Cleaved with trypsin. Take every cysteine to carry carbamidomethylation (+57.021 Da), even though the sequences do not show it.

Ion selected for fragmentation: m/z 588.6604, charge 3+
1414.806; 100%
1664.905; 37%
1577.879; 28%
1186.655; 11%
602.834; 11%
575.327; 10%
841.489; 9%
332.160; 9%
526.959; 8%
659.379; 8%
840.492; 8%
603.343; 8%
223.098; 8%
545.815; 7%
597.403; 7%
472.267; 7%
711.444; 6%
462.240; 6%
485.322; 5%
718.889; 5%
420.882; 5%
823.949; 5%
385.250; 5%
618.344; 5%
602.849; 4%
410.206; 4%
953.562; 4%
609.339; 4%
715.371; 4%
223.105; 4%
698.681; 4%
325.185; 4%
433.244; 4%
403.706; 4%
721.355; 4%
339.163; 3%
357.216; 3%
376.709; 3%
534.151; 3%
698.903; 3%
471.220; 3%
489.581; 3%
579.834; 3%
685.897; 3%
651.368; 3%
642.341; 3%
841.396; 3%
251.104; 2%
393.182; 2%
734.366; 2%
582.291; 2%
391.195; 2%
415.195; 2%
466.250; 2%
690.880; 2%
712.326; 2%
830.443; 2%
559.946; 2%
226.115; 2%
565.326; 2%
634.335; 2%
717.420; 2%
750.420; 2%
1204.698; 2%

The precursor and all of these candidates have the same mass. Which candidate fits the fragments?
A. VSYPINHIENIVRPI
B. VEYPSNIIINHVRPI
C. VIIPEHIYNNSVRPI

The answer is A. Ion types: b and y; matched: 12 for A, 2 for B and 2 for C.

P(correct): 0.99
Assigned peaks: 385.25 (y3 +RPI), 597.40 (y5 +IV), 711.44 (y6 +N), 840.49 (y7 +E), 953.56 (y8 +I), 545.82 (y9²⁺ +H), 1204.70 (y10 +N), 602.85 (y10²⁺), 659.38 (y11²⁺ +I), 1414.81 (y12 +P), 1577.88 (y13 +Y), 1664.91 (y14 +S), 1186.66 (y10-H2O), 698.90 (y12-H2O²⁺), 823.95 (y14-H2O²⁺), 332.16 (b3-H2O), 325.19 (internal PIN), 462.24 (internal PINH), 575.33 (internal PINHI)